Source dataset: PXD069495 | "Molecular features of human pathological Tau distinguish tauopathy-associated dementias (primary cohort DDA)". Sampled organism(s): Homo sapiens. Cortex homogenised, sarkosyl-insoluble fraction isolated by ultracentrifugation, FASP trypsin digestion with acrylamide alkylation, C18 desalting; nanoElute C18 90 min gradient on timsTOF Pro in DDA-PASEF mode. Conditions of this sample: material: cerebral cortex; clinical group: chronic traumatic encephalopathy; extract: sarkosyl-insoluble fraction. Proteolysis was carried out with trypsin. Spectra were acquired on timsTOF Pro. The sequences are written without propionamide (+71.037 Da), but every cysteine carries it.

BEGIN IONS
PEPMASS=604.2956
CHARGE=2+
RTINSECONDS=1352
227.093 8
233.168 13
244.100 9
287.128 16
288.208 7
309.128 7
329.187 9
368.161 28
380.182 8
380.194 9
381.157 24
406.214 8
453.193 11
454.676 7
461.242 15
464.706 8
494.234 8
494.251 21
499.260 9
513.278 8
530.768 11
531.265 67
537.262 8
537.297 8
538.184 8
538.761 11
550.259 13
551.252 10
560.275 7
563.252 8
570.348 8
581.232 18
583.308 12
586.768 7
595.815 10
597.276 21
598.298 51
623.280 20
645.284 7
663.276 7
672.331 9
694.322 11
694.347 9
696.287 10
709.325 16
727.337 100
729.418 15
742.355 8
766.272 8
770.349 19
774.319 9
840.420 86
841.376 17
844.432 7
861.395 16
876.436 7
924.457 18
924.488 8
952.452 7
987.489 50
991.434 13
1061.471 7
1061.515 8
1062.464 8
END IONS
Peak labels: 461.242 = y4; 598.298 = y5; 727.337 = y6; 840.420 = y7; 987.489 = y8; 494.251 = y8^2+; 368.161 = b3; 861.395 = b7; 1061.471 = b9; 329.187 = y3-H2O; 709.325 = y6-H2O; 380.194 = int. LEH; 494.234 = int. LEHN
Sequence: GYFLEHNEAK - firm
Elemental formula: C55H78N14O17; Share of listed intensity explained: 41%; Backbone bonds with an ion: 7 of 9; Source protein: Transmembrane anterior posterior transformation protein 1 homolog (TAPT1, Q6NXT6); Residues: 81-90; Organism: Homo sapiens; Measured neutral mass: 1206.577 Da